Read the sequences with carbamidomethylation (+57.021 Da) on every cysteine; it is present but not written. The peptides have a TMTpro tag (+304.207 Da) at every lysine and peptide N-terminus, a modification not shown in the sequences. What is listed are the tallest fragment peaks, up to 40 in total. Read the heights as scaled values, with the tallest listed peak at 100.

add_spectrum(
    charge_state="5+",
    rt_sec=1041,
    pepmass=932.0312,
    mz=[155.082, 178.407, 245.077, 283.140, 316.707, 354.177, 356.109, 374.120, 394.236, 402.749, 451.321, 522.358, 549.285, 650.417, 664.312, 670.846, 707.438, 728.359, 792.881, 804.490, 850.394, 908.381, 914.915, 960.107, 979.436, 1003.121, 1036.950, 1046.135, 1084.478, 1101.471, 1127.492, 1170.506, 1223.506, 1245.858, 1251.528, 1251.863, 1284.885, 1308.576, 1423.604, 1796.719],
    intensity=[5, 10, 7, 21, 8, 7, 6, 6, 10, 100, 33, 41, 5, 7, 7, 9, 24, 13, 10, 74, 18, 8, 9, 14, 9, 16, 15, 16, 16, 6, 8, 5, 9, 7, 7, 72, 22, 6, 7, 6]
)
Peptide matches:
#1 EDDEDKDEDEEDEEDKEEDEEEDVPGQAK [very strong]
Matched intensity: 92%
Bond coverage: 24 of 28
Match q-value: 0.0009
Peak labels:
451.321: y1
522.358: y2
650.417: y3
707.438: y4
804.490: y5
402.749: y5^2
549.285: b2
664.312: b3
908.381: b5
670.846: b6^2
728.359: b7^2
792.881: b8^2
850.394: b9^2
914.915: b10^2
979.436: b11^2
1036.950: b12^2
1101.471: b13^2
1223.506: b15^2
960.107: b16^3
1003.121: b17^3
1046.135: b18^3
1084.478: b19^3
1127.492: b20^3
1170.506: b21^3
1251.863: b23^3
1284.885: b24^3
394.236: y5-NH3^2
155.082: internal-PG
245.077: internal-DE
283.140: internal-PGQ
354.177: internal-PGQA
356.109: internal-EDE-H2O
374.120: internal-EDE

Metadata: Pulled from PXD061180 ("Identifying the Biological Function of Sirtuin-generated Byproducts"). The biological source of the sample is Homo sapiens. Proteins were digested with trypsin. Data were collected with HCD fragmentation on Orbitrap Fusion Lumos.